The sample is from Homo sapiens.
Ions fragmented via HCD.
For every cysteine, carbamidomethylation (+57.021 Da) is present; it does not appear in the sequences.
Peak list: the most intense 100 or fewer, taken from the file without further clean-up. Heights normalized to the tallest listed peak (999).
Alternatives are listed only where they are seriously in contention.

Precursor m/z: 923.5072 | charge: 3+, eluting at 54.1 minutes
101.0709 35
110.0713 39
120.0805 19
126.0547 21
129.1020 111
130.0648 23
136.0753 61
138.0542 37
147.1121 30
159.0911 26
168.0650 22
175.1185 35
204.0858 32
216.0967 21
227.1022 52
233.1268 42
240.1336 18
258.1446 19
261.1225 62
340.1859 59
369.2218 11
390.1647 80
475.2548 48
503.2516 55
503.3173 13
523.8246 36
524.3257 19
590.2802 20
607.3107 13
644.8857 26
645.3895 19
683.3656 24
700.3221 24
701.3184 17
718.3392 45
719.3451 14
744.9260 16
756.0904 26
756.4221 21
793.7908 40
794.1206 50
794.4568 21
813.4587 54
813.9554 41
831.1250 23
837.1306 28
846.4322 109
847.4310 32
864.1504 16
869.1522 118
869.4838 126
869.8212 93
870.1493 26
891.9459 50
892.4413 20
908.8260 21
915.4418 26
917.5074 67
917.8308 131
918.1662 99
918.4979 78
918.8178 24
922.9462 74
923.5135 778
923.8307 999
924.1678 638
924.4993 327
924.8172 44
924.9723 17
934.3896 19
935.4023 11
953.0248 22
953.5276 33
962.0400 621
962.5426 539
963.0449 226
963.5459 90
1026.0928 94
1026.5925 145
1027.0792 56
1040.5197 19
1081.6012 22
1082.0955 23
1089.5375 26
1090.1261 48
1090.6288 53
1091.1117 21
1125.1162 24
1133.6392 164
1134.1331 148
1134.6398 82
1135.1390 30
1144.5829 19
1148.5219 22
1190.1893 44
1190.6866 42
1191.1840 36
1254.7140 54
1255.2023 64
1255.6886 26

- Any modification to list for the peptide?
  No, none to report.

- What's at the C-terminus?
  R, arginine.

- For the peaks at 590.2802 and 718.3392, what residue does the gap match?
  The residue mass of glutamine (Q) is 128.0586, which matches the gap of 128.0590.

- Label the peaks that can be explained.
  y1 +R (175.1185); y3 +PP (369.2218); y9++ (523.8246); y11++ +LE (644.8857); y13++ +AE (744.9260); y14++ +H (813.4587); y17++ +PSI (962.0400); y18++ +K (1026.0928); y19++ +Q (1090.1261); y20++ +S (1133.6392); y21++ +L (1190.1893); y21+++ (793.7908); y22++ +E (1254.7140); y23+++ +P (869.1522); b2 +YP (261.1225); b3 +E (390.1647); b4 +L (503.2516); b5 +S (590.2802); b6 +Q (718.3392); b7 +K (846.4322); y17-H2O++ (953.0248); y17-NH3++ (953.5276); y19-NH3++ (1081.6012); y20-NH3++ (1125.1162); b6-H2O (700.3221); a2 (233.1268); a4 (475.2548); precursor-H2O+++ (917.5074); precursor-NH3+++ (917.8308); int. SQ (216.0967); int. PE (227.1022); int. PEL (340.1859); int. PELSQK (683.3656); Imm-Q (101.0709); Imm-H (110.0713); Imm-Y (136.0753); y9++ M+1 (524.3257); y11++ M+1 (645.3895); b6 M+1 (719.3451); y21+++ M+1 (794.1206); y21+++ M+2 (794.4568); y14++ M+1 (813.9554); b7 M+1 (847.4310); y23+++ M+1 (869.4838); y23+++ M+2 (869.8212); y23+++ M+3 (870.1493); precursor-NH3+++ M+1 (918.1662); precursor-NH3+++ M+2 (918.4979); y17++ M+1 (962.5426); y17++ M+2 (963.0449); y17++ M+3 (963.5459); y18++ M+1 (1026.5925); y19-NH3++ M+1 (1082.0955); y19++ M+1 (1090.6288); y20++ M+1 (1134.1331); y20++ M+2 (1134.6398); y20++ M+3 (1135.1390); y21++ M+1 (1190.6866); y21++ M+2 (1191.1840)

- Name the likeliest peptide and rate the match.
  YPELSQKPSIHAELELTPRPLPPR (near certain)